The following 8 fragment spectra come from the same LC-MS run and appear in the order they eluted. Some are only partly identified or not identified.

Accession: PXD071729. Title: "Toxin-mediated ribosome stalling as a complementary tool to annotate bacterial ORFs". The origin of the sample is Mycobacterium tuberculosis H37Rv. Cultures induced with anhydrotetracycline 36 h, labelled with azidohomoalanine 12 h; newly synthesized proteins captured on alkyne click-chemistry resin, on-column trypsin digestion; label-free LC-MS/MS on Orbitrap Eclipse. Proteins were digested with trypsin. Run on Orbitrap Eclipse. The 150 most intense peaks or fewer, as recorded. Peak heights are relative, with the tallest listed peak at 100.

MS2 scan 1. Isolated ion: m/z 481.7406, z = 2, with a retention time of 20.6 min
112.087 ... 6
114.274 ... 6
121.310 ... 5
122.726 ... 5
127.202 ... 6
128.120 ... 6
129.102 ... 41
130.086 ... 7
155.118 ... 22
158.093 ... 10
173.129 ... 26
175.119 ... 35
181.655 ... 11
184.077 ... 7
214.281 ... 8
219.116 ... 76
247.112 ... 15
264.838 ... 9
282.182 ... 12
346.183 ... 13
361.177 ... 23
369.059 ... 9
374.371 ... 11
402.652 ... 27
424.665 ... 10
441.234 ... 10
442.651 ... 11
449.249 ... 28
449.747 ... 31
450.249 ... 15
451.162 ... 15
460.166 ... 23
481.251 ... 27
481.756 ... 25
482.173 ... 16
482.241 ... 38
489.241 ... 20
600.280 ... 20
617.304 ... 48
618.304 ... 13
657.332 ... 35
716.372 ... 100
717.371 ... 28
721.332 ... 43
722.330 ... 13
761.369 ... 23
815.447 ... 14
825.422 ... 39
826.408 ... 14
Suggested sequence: M(ox)VVQQADR, firm, 99%
Measured neutral mass: 961.467 Da
Labelled peaks:
* 716.37 = y6
* 219.12 = a2
* 617.30 = y5
* 175.12 = y1
* 717.37 = y6 iso1
* 361.18 = y3
* 600.28 = y5-NH3
* 489.24 = y4
* 247.11 = b2
* 815.45 = y7
* 618.30 = y5 iso1
* 346.18 = b3
* 282.18 = b3-CH4SO
* 158.09 = y1-NH3
* 112.09 = imm. R-NH3

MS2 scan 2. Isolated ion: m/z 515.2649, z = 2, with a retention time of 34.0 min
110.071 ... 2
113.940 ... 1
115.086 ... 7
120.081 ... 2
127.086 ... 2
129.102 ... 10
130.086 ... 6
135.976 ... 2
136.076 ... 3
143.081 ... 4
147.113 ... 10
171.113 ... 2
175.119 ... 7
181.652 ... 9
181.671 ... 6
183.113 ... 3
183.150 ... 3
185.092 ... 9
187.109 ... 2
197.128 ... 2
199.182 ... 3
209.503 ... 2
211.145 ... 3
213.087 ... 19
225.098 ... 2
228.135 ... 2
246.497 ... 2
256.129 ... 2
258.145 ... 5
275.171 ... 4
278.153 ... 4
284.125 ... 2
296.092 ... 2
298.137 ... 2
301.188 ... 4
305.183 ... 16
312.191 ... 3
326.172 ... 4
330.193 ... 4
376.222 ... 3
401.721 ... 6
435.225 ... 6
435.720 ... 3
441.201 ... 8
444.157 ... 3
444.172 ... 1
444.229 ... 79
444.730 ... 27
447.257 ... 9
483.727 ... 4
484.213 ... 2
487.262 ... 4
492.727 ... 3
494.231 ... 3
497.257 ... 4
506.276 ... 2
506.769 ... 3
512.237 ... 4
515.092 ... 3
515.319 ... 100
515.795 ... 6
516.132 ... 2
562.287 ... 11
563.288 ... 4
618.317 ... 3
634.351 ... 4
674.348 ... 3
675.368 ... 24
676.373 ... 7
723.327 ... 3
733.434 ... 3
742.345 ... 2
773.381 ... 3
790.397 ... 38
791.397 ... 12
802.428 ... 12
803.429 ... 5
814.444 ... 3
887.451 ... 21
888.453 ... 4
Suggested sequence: AAPDLDATQK, firm, 99%
Measured neutral mass: 1028.515 Da
Labelled peaks:
* 444.23 = y8²⁺
* 790.40 = y7
* 444.73 = y8²⁺ iso1
* 675.37 = y6
* 887.45 = y8
* 213.09 = internal-PD
* 791.40 = y7 iso1
* 562.29 = y5
* 129.10 = y1-H2O
* 147.11 = y1
* 185.09 = internal-PD-CO
* 447.26 = y4
* 441.20 = internal-PDLD
* 676.37 = y6 iso1
* 115.09 = a2
* 435.23 = y8-H2O²⁺
* 130.09 = y1-NH3
* 258.15 = y2-NH3
* 143.08 = b2
* 275.17 = y2
* 512.24 = internal-PDLDA
* 888.45 = y8 iso1
* 563.29 = y5 iso1
* 326.17 = internal-PDL
* 435.72 = y8-NH3²⁺
* 376.22 = y3
* 284.13 = internal-APD

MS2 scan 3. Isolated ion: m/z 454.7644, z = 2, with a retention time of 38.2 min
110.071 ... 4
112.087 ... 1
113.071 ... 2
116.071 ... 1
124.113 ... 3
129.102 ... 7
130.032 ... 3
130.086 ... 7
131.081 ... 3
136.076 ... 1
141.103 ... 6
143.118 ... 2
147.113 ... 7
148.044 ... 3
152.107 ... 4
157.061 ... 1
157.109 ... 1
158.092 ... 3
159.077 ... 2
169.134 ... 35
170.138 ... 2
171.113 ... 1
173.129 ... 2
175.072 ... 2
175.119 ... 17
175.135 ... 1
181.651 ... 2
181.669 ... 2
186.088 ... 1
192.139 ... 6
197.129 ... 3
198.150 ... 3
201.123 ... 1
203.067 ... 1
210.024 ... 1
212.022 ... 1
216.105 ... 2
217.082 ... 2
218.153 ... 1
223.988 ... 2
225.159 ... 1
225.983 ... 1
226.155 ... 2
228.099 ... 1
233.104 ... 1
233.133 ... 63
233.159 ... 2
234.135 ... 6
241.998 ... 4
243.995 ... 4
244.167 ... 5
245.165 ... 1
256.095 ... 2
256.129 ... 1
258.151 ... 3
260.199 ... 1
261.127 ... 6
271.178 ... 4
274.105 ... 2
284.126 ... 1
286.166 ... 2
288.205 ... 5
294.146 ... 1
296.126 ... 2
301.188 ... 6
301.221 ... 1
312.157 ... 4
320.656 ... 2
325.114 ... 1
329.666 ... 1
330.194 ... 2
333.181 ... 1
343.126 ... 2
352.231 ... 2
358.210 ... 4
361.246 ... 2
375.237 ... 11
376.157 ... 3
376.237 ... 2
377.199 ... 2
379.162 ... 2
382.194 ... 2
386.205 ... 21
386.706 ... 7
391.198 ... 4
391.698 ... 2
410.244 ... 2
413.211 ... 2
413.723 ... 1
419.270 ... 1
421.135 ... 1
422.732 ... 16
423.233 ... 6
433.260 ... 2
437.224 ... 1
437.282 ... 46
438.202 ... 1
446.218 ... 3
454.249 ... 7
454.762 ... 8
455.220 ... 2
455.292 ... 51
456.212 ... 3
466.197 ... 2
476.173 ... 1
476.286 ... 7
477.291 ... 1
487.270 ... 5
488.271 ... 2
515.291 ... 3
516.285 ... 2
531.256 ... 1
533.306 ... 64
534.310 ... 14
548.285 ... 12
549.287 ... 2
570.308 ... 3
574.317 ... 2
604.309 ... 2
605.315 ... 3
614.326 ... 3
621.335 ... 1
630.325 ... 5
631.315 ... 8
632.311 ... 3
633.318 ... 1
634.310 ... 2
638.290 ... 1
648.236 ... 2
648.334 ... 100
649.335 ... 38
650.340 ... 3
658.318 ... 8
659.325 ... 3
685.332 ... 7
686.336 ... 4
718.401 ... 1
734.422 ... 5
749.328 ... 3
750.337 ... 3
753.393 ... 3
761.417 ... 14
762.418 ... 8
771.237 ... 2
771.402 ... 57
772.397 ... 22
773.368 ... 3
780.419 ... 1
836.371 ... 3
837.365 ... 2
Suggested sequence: RIYDTLK, tentative, 60%
Measured neutral mass: 907.514 Da
Labelled peaks:
* 548.29 = b4
* 631.32 = b5-H2O
* 454.76 = prec²⁺
* 147.11 = y1
* 130.09 = y1-NH3
* 129.10 = y1-H2O
* 734.42 = y6-H2O
* 549.29 = b4 iso1
* 361.25 = y3
* 433.26 = b3
* 136.08 = imm. Y
* 531.26 = b4-NH3
* 621.34 = y5-H2O
* 112.09 = imm. R-NH3
* 260.20 = y2
Probably co-isolated: M(ox)IDGTSLR [z=2] - y1 175.12, b2 261.13, y2 288.21, y3 375.24, b3 376.16, y4 476.29, y5 533.31, y6 648.33, y7 761.42

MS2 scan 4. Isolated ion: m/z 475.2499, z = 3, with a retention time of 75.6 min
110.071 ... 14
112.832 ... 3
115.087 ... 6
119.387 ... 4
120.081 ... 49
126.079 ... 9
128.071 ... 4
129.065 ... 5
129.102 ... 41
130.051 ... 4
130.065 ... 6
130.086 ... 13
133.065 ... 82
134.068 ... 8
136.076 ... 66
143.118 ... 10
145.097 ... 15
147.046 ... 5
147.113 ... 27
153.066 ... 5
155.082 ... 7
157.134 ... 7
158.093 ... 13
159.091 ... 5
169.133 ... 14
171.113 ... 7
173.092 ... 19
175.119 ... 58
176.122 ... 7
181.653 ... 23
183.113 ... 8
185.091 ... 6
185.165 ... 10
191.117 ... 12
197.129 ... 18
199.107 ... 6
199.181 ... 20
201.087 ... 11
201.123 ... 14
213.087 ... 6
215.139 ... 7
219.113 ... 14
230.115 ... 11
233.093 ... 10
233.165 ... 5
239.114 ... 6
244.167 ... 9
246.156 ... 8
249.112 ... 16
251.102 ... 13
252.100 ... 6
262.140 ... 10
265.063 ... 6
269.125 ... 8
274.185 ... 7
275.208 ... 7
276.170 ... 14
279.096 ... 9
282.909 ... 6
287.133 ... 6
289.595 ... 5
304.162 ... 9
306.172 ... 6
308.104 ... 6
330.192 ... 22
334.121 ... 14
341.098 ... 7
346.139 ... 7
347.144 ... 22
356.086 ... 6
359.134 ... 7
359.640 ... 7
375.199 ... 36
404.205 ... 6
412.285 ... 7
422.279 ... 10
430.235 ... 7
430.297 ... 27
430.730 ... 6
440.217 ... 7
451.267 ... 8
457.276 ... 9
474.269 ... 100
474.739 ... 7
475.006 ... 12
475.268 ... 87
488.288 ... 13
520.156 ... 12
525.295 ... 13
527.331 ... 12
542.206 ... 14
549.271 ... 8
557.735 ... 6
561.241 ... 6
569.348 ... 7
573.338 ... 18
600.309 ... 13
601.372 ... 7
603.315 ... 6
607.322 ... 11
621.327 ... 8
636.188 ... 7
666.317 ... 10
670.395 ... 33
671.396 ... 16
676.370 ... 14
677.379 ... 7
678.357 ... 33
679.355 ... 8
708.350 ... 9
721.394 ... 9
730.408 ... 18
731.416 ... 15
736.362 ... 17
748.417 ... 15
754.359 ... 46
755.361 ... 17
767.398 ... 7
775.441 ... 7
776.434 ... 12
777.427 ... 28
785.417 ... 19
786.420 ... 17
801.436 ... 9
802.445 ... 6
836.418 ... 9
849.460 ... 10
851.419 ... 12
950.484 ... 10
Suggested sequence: VIHTGMDPVVAER, firm, 99%
Measured neutral mass: 1422.728 Da
Labelled peaks:
* 175.12 = y1
* 754.36 = b7
* 375.20 = y3
* 670.40 = y6
* 785.42 = y7
* 573.34 = y5
* 786.42 = y7 iso1
* 755.36 = b7 iso1
* 671.40 = y6 iso1
* 110.07 = imm. H
* 158.09 = y1-NH3
* 851.42 = b8
* 185.17 = a2
* 950.48 = b9
* 304.16 = y2
* 451.27 = b4
* 621.33 = b6-H2O
* 767.40 = y7-H2O
* 176.12 = y1 iso1
* 287.13 = y2-NH3

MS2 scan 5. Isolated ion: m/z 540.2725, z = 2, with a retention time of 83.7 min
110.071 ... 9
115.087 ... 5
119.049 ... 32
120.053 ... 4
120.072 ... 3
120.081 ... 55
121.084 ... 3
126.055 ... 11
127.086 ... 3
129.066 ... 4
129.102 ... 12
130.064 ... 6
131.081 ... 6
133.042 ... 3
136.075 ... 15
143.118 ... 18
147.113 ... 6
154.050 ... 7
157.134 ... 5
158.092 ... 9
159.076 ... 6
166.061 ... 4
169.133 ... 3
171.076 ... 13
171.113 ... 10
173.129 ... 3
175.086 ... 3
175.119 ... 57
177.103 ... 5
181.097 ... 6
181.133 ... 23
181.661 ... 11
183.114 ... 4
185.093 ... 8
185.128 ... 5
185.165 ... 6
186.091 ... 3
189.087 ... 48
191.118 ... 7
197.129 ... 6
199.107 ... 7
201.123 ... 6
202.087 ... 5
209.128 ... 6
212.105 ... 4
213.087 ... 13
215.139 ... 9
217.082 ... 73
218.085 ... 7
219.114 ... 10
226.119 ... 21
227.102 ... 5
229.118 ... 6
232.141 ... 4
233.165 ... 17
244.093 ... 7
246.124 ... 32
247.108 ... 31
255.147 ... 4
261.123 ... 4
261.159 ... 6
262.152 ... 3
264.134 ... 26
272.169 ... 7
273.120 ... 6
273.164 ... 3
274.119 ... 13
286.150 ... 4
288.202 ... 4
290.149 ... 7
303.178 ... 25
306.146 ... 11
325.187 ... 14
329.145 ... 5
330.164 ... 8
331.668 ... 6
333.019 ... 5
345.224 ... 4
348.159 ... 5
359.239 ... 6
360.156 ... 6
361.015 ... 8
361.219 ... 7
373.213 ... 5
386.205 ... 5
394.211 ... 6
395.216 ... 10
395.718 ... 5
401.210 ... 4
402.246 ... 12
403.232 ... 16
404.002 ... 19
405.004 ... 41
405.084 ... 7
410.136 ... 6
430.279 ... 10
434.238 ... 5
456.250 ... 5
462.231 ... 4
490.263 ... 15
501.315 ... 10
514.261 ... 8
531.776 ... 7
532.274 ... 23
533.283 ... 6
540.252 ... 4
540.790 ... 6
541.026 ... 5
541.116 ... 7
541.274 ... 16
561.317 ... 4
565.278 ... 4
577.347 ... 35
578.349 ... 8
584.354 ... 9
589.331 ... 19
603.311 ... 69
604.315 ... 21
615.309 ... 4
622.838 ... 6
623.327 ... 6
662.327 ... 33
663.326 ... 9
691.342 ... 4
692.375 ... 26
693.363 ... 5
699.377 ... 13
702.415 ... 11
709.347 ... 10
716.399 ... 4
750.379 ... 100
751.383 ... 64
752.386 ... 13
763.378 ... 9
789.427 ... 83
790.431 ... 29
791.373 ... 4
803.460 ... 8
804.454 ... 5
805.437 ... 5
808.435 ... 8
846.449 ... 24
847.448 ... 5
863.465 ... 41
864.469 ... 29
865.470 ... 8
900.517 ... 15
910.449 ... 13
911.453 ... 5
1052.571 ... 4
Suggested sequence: SEIFAELDR, firm, 99%
Measured neutral mass: 1078.530 Da
Labelled peaks:
* 750.38 = y6
* 217.08 = b2
* 603.31 = y5
* 751.38 = y6 iso1
* 175.12 = y1
* 120.08 = imm. F
* 189.09 = a2
* 863.47 = y7
* 864.47 = y7 iso1
* 532.27 = y4
* 604.32 = y5 iso1
* 403.23 = y3
* 752.39 = y6 iso2
* 158.09 = y1-NH3
* 330.16 = b3
* 865.47 = y7 iso2
* 514.26 = y4-H2O
* 218.09 = b2 iso1
* 290.15 = y2
* 273.12 = y2-NH3
* 386.21 = y3-NH3
* 348.16 = internal-FAE
* 121.08 = imm. F iso1

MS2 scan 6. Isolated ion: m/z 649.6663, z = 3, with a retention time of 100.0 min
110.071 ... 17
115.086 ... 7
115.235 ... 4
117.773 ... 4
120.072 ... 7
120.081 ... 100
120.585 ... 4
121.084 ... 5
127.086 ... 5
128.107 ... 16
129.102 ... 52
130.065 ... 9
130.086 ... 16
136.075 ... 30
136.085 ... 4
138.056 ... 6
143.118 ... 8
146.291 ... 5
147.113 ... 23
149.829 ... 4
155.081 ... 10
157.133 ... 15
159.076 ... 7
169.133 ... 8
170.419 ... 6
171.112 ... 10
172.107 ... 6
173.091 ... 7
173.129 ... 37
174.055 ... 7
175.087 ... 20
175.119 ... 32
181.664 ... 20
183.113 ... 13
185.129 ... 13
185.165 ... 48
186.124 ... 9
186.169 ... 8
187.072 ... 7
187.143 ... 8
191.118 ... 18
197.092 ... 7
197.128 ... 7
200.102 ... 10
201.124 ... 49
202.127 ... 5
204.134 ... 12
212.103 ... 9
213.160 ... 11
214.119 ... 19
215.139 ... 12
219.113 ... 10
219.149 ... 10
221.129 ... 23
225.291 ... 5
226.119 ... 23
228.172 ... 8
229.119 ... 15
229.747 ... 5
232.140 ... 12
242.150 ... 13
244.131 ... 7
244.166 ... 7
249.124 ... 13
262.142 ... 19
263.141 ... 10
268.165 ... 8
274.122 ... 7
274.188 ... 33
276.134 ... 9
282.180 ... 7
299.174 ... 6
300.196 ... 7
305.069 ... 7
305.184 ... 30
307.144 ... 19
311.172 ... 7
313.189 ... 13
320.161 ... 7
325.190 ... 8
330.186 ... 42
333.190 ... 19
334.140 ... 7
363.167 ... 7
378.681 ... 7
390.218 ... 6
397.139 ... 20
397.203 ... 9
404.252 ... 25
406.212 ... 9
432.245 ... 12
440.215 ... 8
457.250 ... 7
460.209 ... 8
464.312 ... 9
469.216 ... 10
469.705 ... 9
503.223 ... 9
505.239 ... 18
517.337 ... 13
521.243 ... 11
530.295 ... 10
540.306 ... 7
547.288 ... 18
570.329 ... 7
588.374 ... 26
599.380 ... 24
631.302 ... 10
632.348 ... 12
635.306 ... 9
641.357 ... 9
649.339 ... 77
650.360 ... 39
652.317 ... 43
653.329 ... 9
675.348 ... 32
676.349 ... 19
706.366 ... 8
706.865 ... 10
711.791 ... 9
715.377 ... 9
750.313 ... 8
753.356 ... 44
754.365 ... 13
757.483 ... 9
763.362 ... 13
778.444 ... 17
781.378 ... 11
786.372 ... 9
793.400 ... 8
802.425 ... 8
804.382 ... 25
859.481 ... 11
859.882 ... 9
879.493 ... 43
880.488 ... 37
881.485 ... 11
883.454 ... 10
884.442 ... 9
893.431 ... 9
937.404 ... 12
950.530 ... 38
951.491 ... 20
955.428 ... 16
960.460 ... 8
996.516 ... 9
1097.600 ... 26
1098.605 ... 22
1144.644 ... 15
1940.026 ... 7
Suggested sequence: GKPLADAETIFEGAGTDVR, good, 90%
Measured neutral mass: 1945.977 Da
Labelled peaks:
* 120.08 = imm. F
* 274.19 = y2
* 675.35 = y7
* 175.12 = y1
* 804.38 = y8
* 676.35 = y7 iso1
* 547.29 = y5
* 883.45 = b9
* 786.37 = y8-H2O
* 186.12 = b2
* 121.08 = imm. F iso1

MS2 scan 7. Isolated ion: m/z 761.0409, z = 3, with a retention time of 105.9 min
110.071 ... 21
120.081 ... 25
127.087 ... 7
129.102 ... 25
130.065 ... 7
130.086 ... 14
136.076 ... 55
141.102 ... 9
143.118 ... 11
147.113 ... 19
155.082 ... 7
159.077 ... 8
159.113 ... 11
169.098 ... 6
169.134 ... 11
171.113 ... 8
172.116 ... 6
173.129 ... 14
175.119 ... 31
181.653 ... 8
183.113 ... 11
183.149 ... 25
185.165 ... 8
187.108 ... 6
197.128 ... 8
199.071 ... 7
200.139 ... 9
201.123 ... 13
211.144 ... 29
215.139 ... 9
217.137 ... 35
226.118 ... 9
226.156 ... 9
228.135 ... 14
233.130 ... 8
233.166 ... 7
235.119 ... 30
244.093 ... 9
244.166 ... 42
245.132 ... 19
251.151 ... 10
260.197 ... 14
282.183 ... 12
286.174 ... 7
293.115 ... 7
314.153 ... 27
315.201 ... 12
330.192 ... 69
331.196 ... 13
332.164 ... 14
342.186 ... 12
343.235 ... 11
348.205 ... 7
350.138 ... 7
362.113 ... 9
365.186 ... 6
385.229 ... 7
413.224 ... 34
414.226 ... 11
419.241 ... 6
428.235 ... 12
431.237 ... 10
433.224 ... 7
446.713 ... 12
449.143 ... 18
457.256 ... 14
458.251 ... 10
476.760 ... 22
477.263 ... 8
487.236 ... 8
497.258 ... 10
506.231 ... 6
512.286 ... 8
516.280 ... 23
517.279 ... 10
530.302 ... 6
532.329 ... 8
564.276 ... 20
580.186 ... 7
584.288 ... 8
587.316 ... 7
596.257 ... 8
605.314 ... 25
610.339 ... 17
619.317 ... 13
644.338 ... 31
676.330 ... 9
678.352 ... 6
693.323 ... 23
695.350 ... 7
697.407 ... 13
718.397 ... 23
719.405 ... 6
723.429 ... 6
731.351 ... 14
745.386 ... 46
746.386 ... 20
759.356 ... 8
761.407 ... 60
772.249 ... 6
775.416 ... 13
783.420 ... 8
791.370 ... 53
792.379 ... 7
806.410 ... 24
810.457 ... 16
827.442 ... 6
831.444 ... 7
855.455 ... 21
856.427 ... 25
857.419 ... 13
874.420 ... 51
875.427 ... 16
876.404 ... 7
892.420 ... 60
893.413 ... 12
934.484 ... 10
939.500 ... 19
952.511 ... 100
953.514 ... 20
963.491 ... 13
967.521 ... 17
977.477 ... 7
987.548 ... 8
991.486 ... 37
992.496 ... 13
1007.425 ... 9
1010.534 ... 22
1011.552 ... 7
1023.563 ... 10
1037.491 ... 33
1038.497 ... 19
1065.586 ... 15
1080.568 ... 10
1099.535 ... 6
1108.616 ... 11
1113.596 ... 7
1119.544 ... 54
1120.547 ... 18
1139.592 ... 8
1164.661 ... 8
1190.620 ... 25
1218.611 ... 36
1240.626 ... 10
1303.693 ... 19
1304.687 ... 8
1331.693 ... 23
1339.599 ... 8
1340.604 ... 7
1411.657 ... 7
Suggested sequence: MLSVVPLMAGGGMYETGAGGSAPK, firm, 99%
Measured neutral mass: 2280.101 Da
Labelled peaks:
* 136.08 = imm. Y
* 874.42 = y10
* 745.39 = y9
* 244.17 = y2
* 217.14 = a2
* 413.22 = b4-H2O
* 1037.49 = y11
* 644.34 = y8
* 314.15 = b3-H2O
* 129.10 = y1-H2O
* 856.43 = y10-H2O
* 516.28 = y6
* 746.39 = y9 iso1
* 245.13 = b2
* 1038.50 = y11 iso1
* 147.11 = y1
* 875.43 = y10 iso1
* 130.09 = y1-NH3
* 332.16 = b3
* 342.19 = internal-PLM
* 315.20 = y3
* 414.23 = b4-H2O iso1
* 431.24 = b4
* 517.28 = y6 iso1
* 226.16 = y2-H2O
* 512.29 = b5-H2O
* 1339.60 = y15
* 876.40 = y19²⁺
* 587.32 = y7
* 1340.60 = y15 iso1
* 530.30 = b5
Probably co-isolated: RGEYLGDTVQVIPHITDEIK [z=3] - y2 260.20, y5 605.31, b5 619.32, y6 718.40, b7 791.37, y7 855.46, b8 892.42, y8 952.51, b9 991.49, b10 1119.54, y10 1164.66, b11 1218.61, b12 1331.69

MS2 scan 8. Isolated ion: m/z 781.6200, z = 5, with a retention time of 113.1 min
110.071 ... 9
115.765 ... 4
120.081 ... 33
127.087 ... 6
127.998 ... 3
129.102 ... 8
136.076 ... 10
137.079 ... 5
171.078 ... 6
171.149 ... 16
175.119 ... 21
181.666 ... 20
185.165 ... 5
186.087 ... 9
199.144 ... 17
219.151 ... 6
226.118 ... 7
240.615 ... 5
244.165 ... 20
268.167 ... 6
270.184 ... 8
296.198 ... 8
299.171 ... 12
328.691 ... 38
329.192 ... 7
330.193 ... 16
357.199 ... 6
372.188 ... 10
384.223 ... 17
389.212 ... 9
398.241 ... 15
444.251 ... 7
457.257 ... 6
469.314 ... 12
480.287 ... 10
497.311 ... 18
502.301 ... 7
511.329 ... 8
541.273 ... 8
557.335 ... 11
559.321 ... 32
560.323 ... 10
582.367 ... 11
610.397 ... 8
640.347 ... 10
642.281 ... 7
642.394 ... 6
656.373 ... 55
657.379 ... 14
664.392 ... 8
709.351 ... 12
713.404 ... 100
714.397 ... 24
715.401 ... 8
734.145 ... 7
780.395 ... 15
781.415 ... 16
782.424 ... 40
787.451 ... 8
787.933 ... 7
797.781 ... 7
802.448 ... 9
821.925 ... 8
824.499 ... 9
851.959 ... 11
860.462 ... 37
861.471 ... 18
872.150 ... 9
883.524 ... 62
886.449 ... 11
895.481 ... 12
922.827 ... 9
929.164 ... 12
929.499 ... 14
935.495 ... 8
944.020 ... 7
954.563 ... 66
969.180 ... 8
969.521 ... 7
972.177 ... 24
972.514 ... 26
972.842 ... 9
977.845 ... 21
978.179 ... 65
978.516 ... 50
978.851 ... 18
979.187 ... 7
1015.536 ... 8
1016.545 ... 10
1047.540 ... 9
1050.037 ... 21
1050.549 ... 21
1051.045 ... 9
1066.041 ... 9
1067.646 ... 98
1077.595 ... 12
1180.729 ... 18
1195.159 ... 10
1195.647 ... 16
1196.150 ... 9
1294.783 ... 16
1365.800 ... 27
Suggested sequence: VTIEHEAPVALGDKLEIISHVHPAGSTEIFGPGLVDR, good, 90%
Measured neutral mass: 3903.064 Da
Labelled peaks:
* 713.40 = y7
* 978.18 = b28³⁺ iso1
* 656.37 = y6
* 978.52 = b28³⁺ iso2
* 328.69 = y6²⁺
* 860.46 = y8
* 120.08 = imm. F
* 559.32 = y5
* 175.12 = y1
* 977.85 = b28³⁺
* 978.85 = b28³⁺ iso3
* 861.47 = y8 iso1
* 657.38 = y6 iso1
* 709.35 = b6
* 851.96 = b16²⁺
* 560.32 = y5 iso1
* 372.19 = y3-NH3
* 1195.16 = b22²⁺
* 872.15 = b25³⁺
* 110.07 = imm. H
* 389.21 = y3
* 1047.54 = b10
* 296.20 = b3-H2O
* 1015.54 = b29³⁺
* 502.30 = y4
* 226.12 = internal-PAG
* 329.19 = y6²⁺ iso1
* 268.17 = internal-APV
* 357.20 = y7²⁺
Probably co-isolated: VVANILAGLGVIAEPK [z=2] - b2 199.14, y2 244.17, b3 270.18, b4 384.22, b5 497.31, b6 610.40, y9 883.52, y10 954.56, y11 1067.65, y12 1180.73